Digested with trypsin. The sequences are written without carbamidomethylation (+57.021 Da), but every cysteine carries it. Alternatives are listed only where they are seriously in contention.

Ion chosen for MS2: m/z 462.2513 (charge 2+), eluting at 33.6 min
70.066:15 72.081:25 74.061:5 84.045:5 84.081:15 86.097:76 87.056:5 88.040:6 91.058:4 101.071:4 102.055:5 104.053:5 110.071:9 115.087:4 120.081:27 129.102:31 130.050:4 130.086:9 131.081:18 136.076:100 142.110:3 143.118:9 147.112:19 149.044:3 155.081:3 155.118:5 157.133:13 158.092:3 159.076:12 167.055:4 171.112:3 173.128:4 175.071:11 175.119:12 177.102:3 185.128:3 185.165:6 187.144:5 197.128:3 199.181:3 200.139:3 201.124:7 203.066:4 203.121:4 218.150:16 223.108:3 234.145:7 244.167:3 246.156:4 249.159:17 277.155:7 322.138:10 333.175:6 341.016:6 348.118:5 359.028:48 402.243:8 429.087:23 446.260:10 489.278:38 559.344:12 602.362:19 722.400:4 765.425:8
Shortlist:
1. SAYLSGLGR, probability 99%
Mods: none
Calculated monoisotopic mass: 922.4872 Da
Precursor mass error: +0.9 ppm
Intensity explained: 39%
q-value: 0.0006
Neutral mass: 922.488 Da
Order taken from the database: S1-A2, G6-G8
Interpreted peaks:
70.066 15 none
72.081 25 none
74.061 5 none
84.045 5 none
84.081 15 none
86.097 76 immonium L/I
87.056 5 none
88.040 6 none
91.058 4 none
101.071 4 none
102.055 5 none
104.053 5 none
110.071 9 none
115.087 4 none
120.081 27 none
129.102 31 none
130.050 4 none
130.086 9 none
131.081 18 a2+
136.076 100 immonium Y
142.110 3 none
143.118 9 none
147.112 19 none
149.044 3 none
155.081 3 none
155.118 5 none
157.133 13 none
158.092 3 y1-NH3+
159.076 12 b2+
167.055 4 none
171.112 3 none
173.128 4 none
175.071 11 none
175.119 12 y1+
177.102 3 none
185.128 3 none
185.165 6 none
187.144 5 none
197.128 3 none
199.181 3 none
200.139 3 none
201.124 7 none
203.066 4 none
203.121 4 none
218.150 16 none
223.108 3 none
234.145 7 none
244.167 3 none
246.156 4 none
249.159 17 none
277.155 7 none
322.138 10 b3+
333.175 6 none
341.016 6 none
348.118 5 none
359.028 48 none
402.243 8 y4+
429.087 23 none
446.260 10 none
489.278 38 y5+
559.344 12 none
602.362 19 y6+
722.400 4 none
765.425 8 y7+